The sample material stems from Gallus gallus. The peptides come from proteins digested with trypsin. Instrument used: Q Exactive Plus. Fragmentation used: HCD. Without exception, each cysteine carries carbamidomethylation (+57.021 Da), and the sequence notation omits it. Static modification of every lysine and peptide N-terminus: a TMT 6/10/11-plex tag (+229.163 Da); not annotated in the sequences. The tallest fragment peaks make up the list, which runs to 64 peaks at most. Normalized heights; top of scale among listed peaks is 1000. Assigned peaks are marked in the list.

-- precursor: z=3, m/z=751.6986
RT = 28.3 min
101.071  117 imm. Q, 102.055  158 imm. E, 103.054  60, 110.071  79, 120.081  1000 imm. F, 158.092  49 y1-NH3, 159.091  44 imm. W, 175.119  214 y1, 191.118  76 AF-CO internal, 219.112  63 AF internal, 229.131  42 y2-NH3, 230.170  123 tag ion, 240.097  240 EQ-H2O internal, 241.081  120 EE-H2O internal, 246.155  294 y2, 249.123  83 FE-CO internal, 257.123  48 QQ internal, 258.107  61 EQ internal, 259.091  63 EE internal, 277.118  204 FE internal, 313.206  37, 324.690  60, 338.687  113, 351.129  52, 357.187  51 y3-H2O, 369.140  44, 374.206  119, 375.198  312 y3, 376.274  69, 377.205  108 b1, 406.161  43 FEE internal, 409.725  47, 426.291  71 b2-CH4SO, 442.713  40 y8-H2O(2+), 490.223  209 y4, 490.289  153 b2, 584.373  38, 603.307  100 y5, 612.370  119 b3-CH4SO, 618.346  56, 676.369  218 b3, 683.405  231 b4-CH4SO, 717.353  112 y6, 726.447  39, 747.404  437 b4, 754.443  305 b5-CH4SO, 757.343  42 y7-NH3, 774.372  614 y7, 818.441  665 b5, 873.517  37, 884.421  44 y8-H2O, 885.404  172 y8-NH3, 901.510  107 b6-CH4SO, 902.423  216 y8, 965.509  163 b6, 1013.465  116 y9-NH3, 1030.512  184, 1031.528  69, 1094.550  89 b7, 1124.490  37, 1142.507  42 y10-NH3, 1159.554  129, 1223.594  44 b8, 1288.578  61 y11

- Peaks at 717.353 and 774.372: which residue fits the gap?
  The spacing of 57.019 matches glycine (G), whose residue mass is 57.021.

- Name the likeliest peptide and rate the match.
  M[Oxidation]LWAAFEEQQGNIDEAR, high, 99%

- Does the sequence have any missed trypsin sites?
  None were missed.

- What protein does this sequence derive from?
  Pre-mRNA-processing factor 39 (FAM179B, A0A3Q2U6Y4), residues 437 to 453.

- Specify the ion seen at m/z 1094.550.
  mz=1094.550; ion=b7; description=the first 7 residues (MLWAAFE), charge 1+

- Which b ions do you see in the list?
  b1, b2, b3, b4, b5, b6, b7 and b8.